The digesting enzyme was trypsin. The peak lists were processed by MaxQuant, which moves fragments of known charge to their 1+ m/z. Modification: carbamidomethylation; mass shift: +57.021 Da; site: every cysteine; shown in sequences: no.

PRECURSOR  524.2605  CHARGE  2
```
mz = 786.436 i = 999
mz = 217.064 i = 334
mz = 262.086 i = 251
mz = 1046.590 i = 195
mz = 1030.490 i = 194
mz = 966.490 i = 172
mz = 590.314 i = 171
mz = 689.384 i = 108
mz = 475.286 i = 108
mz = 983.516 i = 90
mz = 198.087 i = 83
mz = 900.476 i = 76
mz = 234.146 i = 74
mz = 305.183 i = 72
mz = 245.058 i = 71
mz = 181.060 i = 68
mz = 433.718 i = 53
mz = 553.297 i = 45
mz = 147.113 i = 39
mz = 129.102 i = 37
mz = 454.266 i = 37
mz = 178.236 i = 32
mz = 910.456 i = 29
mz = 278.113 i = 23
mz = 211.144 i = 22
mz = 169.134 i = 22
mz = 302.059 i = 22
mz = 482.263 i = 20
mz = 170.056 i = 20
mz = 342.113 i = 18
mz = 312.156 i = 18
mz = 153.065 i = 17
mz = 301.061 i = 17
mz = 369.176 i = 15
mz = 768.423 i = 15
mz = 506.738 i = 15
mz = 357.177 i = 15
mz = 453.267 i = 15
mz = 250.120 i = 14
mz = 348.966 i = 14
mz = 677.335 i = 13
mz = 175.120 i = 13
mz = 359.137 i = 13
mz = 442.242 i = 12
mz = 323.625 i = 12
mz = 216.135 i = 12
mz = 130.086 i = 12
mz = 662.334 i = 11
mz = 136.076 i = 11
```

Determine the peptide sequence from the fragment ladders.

Precursor m/z 524.2605, charge 2+, neutral mass 1046.506 Da.

y series read C-terminus first; origin at water plus a proton (19.018):
y1 147.113: +128.095 = K
y2 234.146: +87.033 = S
y3 305.183: +71.037 = A
y5 475.286: +170.103 = possibly A + V, or G + L/I (order not shown)
y6 590.314: +115.028 = D
y7 689.384: +99.070 = V
y8 786.436: +97.052 = P
y9 900.476: +114.040 = N
Remainder from the last y ion to MH+: 147.04 = M(+15.99)

b series | from N-terminus | start H+ (1.007):
b2 262.086: +261.079 = possibly C(+57.02) + T, or M(+15.99) + N (order not shown)
b3 359.137: +97.051 = P

Sequence with mass gaps: M(ox)NPVD[gap 170.103]ASK.

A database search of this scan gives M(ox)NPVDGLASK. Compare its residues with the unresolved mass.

GL weighs 170.106, for the gap of 170.103.
Calculated mass 1046.507 Da; observed 1046.506 Da.

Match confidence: very strong
Interpreted peaks: y1-H2O = 129.102, y1-NH3 = 130.086, y1 = 147.113, b2-CH4SO = 198.087, y2-H2O = 216.135, y2 = 234.146, b2-NH3 = 245.058, b2 = 262.086, y3 = 305.183, internal PVD = 312.156, b3-NH3 = 342.113, internal DGLA = 357.177, b3 = 359.137, internal PVDG = 369.176, y5 = 475.286, internal PVDGL = 482.263, internal PVDGLA = 553.297, y6 = 590.314, y7 = 689.384, y8-H2O = 768.423, y8 = 786.436, y9 = 900.476